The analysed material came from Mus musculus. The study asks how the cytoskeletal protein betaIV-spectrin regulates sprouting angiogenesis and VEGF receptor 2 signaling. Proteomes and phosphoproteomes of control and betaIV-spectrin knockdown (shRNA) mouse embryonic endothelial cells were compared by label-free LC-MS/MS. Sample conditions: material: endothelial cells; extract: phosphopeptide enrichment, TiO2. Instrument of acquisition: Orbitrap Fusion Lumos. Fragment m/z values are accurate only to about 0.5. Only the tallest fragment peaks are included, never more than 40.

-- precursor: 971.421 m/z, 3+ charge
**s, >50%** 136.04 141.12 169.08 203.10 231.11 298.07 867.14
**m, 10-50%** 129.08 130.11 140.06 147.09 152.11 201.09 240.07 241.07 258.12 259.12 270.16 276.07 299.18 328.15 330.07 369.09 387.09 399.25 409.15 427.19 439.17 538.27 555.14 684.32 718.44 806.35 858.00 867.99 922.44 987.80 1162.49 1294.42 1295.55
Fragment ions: nothing assigned
Match: not identified
Observed mass: 2911.241 Da